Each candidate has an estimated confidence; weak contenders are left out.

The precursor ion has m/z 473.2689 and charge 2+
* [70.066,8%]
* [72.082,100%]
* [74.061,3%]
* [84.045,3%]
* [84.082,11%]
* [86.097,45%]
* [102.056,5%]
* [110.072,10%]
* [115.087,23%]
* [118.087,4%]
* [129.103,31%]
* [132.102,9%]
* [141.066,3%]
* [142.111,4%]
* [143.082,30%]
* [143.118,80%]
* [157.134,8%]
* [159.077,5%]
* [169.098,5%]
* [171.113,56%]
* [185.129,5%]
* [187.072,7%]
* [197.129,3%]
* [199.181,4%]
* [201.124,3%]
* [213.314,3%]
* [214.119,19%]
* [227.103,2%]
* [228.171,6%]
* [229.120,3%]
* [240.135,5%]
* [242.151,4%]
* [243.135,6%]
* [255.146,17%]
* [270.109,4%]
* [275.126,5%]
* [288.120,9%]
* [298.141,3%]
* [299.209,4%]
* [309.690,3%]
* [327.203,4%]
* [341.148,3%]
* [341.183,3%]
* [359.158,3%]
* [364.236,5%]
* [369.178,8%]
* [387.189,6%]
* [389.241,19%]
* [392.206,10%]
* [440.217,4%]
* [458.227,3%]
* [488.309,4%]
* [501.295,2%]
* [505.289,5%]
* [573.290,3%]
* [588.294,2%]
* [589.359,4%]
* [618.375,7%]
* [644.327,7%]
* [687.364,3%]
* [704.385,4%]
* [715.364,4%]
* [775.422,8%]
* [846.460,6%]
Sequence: VAADTVKEL
Chance of being right: 0.99
Modified residues: none | Formula: C41H72N10O15 | Calculated mass: 944.5179 Da | Mass error: +5.7 ppm | Bonds covered: 7 of 8 | Source protein: Ras GTPase-activating-like protein IQGAP3 (IQGAP3, Q86VI3) | Location: 392-400 | Species: Homo sapiens | Measured neutral mass: 944.523 Da | Residues the ladder does not order: K7-E8
Identified fragments: 132.102 is y1; 389.241 is y3; 488.309 is y4; 589.359 is y5; 704.385 is y6; 775.422 is y7; 846.460 is y8; 171.113 is b2; 242.151 is b3; 458.227 is b5; 243.135 is y2-18; 687.364 is y6-17; 440.217 is b5-18; 143.118 is a2; 159.077 is internal-AD-28; 187.072 is internal-AD; 201.124 is internal-TV; 228.171 is internal-VK; 270.109 is internal-ADT-18; 288.120 is internal-ADT; 359.158 is internal-AADT; 387.189 is internal-ADTV; 72.082 is Imm-V; 74.061 is Imm-T; 84.045 is Imm-E-18; 84.082 is Imm-K-17; 86.097 is Imm-L/I; 102.056 is Imm-E
Probable co-eluting peptide: AAALIIHHV/2 at m/z 472.79, with 118.087 is y1; 143.082 is b2; 214.119 is b3; 255.146 is y2; 327.203 is b4; 392.206 is y3; 505.289 is y4; 618.375 is y5

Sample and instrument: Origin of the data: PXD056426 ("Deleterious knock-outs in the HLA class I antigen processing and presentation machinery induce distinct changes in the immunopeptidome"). The biological material was derived from Homo sapiens. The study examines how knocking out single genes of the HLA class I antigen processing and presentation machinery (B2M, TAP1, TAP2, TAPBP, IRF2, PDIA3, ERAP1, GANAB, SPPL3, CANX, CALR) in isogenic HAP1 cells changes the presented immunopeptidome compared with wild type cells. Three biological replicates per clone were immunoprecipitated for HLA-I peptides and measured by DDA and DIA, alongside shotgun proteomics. Protease digestion: not performed. Measured on Q Exactive HF (HCD).